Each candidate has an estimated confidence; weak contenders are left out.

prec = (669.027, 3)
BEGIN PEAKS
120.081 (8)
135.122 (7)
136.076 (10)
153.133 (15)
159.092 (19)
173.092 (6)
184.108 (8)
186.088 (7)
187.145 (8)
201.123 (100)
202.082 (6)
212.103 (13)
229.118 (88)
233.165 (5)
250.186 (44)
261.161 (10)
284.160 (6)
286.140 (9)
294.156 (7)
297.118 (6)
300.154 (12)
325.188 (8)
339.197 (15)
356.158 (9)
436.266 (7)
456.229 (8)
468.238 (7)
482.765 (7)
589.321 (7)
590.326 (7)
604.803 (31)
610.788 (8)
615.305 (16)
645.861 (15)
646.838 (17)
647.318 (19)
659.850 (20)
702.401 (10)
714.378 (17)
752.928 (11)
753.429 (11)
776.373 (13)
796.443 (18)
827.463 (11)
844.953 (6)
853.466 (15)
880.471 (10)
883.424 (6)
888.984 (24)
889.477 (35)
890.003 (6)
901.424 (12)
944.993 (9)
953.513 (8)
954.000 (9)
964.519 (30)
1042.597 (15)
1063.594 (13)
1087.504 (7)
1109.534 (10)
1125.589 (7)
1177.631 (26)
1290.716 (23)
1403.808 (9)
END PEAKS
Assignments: {"y1 +K[+6.0201]": 153.133, "y3 +GE": 339.197, "y4 +E": 468.238, "y5 +F": 615.305, "y6 +V": 714.378, "y7 +I": 827.463, "y8 +H": 964.519, "y8++": 482.765, "y9 +V": 1063.594, "y10 +N": 1177.631, "y10++": 589.321, "y11 +L": 1290.716, "y11++": 645.861, "y12 +L": 1403.808, "y12++": 702.401, "y13++ +T": 752.928, "y14++ +S": 796.443, "y15++ +N": 853.466, "y16++ +A": 888.984, "y17++ +E": 953.513, "b2 +VE": 229.118, "b3 +A": 300.154, "y1-H2O": 135.122, "y15-NH3++": 844.953, "y16-NH3++": 880.471, "y17-NH3++": 944.993, "a2": 201.123, "internal-AN": 186.088, "internal-NS": 202.082, "immonium F": 120.081, "y13++ M+1": 753.429, "y16++ M+1": 889.477, "y17++ M+1": 954.000}
Plausible peptides:
* VEANSTLLNVHIVFEGEK[+6.0201], 99%
PTMs: a heavy SILAC label on K18
Chemical formula: C83[13C]6H143N23O29
Calculated monoisotopic mass: 2004.0623 Da
Explained intensity: 63%
Backbone bonds with an ion: 16 of 17
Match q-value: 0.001
Observed mass: 2004.059 Da
Residues the ladder does not order: G16-E17

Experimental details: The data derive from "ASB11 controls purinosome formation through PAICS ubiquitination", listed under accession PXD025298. The sample was sourced from Homo sapiens. Experimental condition: material: kidney cells; treatment: proteasome inhibitor MG132; dose: 1 mM; time: 16 hours; medium: SILAC DMEM with 10% dialyzed fetal bovine serum; extract: K-ε-GG ubiquitin remnant peptide enrichment; method: SILAC (heavy Arg10/Lys6 vs light), Orbitrap Elite; silac mix: ASB11 overexpression (heavy) vs empty vector (light). Enzyme: trypsin. Ions fragmented via HCD.